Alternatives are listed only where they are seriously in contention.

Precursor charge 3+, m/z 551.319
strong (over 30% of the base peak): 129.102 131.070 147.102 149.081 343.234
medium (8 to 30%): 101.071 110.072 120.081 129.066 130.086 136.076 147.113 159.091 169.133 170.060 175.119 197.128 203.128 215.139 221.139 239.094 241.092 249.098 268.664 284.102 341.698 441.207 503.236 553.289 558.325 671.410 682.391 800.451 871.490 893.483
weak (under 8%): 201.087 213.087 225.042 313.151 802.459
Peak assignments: 147.113 [y1 +K] | 343.234 [y3 +PV] | 558.325 [y5 +SQ] | 671.410 [y6 +L] | 800.451 [y7 +E] | 871.490 [y8 +A] | 682.391 [b6] | 341.698 [b6^2] | 129.102 [y1-H2O] | 130.086 [y1-NH3] | 268.664 [b5-H2O^2] | 313.151 [internal-PSQ] | 441.207 [internal-PSQQ] | 101.071 [imm Q]
ID: KLPSQQVAELSQPVK
Probability correct: 99%
PTMs: none; Formula: C73H126N20O23; Intensity explained: 30%; Bond coverage: 7 of 14; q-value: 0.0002; From protein: Uncharacterized protein (CHLRE_01g025400v5, A0A2K3E6E5); Taxon: Chlamydomonas reinhardtii; Order not shown by the fragments: K1-Q6, S11-Q12, P13-V14

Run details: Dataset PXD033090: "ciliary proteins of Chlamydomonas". Species of origin: Chlamydomonas reinhardtii. Conditions of this sample: strain: 21gr (CC-1690, mt+); genotype: wild type; material: cilia. The enzyme used for digestion was trypsin. Run on Q Exactive HF, fragmented with HCD.